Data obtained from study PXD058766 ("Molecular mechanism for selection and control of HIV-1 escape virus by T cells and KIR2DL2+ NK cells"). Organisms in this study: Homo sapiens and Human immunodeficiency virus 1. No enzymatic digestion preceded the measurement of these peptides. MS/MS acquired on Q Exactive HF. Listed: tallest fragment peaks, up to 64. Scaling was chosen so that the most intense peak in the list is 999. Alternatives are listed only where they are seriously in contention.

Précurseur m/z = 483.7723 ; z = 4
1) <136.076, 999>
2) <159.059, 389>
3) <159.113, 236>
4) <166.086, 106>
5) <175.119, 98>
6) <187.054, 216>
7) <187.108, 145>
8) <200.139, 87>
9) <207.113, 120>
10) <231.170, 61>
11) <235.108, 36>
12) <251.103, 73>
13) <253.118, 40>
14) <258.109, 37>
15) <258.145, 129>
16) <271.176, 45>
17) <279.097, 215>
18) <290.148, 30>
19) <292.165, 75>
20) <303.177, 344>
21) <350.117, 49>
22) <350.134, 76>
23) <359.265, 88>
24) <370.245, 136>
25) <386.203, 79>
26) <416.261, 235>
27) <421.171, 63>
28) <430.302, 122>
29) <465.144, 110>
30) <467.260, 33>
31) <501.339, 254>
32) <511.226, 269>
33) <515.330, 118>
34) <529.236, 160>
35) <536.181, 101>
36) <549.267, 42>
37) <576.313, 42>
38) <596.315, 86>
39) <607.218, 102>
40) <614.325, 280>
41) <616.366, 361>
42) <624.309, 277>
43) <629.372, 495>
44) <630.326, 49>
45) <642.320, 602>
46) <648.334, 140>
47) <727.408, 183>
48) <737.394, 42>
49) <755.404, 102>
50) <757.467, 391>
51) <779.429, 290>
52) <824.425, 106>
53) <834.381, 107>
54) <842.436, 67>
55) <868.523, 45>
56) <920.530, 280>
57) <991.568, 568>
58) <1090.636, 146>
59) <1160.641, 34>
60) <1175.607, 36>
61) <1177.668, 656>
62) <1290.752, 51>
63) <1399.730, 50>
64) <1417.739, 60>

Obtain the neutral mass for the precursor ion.
1931.060 Da [(m/z − 1.00728) × 4].

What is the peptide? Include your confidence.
{"EERNLLSVAYKNVIGAR": 0.99}

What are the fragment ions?
175.119 [y(1) +R], 303.177 [y(3) +GA], 416.261 [y(4) +I], 515.330 [y(5) +V], 629.372 [y(6) +N], 757.467 [y(7) +K], 920.530 [y(8) +Y], 991.568 [y(9) +A], 1090.636 [y(10) +V], 1177.668 [y(11) +S], 1290.752 [y(12) +L], 529.236 [b(4)], 642.320 [b(5) +L], 755.404 [b(6) +L], 842.436 [b(7) +S], 1175.607 [b(10) +VAY], 1417.739 [b(12) +KN], 1160.641 [y(11)-17], 511.226 [b(4)-18], 624.309 [b(5)-18], 737.394 [b(6)-18], 824.425 [b(7)-18], 1399.730 [b(12)-18], 614.325 [a(5)], 727.408 [a(6)], 159.113 [internal-SV-28], 187.108 [internal-SV], 207.113 [internal-AY-28], 235.108 [internal-AY], 258.145 [internal-SVA], 292.165 [internal-YK], 136.076 [immonium Y]

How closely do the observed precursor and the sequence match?
Calculation gives m/z 483.7720, hence an error of +0.6 ppm.

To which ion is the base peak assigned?
It is immonium Y at m/z 136.076: the immonium ion of tyrosine.